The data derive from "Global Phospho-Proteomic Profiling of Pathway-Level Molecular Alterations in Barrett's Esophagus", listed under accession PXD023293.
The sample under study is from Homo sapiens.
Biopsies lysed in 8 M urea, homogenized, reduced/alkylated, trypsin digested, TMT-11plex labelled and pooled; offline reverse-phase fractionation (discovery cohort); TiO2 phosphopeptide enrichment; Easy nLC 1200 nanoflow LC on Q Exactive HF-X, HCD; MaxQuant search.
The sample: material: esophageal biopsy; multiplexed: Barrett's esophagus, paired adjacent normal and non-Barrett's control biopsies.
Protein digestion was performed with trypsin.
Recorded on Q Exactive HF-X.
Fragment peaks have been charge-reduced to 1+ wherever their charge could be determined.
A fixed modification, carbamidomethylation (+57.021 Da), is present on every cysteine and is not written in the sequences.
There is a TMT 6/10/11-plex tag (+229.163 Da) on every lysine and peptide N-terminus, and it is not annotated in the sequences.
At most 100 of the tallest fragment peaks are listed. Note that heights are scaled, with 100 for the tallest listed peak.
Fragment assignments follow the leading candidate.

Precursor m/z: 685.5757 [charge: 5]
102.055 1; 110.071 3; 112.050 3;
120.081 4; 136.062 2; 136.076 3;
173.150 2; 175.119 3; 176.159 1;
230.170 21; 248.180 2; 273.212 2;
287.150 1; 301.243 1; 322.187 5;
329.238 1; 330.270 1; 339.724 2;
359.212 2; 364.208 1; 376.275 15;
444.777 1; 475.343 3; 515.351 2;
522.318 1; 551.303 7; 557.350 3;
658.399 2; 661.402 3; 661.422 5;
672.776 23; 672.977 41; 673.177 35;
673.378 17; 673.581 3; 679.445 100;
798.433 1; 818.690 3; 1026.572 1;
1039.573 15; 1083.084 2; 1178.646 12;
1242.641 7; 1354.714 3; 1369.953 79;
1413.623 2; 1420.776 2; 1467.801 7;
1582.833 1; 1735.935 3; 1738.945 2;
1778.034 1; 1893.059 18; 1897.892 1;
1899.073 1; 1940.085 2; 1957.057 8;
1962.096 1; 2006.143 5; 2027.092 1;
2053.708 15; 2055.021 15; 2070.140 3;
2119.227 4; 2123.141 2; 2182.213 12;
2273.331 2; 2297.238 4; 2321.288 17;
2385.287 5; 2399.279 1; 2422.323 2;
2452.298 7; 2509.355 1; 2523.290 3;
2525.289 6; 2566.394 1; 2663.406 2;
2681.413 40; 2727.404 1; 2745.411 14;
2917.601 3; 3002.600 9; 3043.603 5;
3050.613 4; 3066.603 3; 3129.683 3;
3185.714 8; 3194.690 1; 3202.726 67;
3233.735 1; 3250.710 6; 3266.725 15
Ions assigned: 376.275 y1 +K | 679.445 y3 +FR | 1039.573 y7 | 1354.714 y10 +ISD | 1467.801 y11 +I | 1582.833 y12 +D | 1940.085 y13 +K | 2182.213 y15 +LE | 2297.238 y16 +D | 359.212 b1 +E | 1026.572 b4 +M[Oxidation]YK | 1242.641 b6 +TD | 1957.057 b10 | 2070.140 b11 +I | 2385.287 b14 +ISD | 2745.411 b18 | 515.351 y2-NH3 | 1178.646 b6-CH4SO | 1420.776 b8-CH4SO | 1778.034 b9-CH4SO | 1893.059 b10-CH4SO | 2006.143 b11-CH4SO | 2119.227 b12-CH4SO | 2321.288 b14-CH4SO | 2422.323 b15-CH4SO | 2509.355 b16-CH4SO | 2566.394 b17-CH4SO | 2681.413 b18-CH4SO | 2727.404 b18-H2O | 672.776 p-CH4SO^5 | 102.055 imm. E | 120.081 imm. F | 136.076 imm. Y | 230.170 tag ion | 672.977 p-CH4SO^5 isotope | 673.177 p-CH4SO^5 2nd isotope | 673.378 p-CH4SO^5 3rd isotope
Top candidate: EM[Oxidation]YKTDLEKDIISDTSGDFRK
Chance of being right: 99%
Monoisotopic mass: 3422.8415 Da
Mass error: +0.2 ppm
Bond coverage: 11 of 20
Order not fixed by the main ion series: M2-K4, L7-E8, I12-D14, T15-D18, F19-R20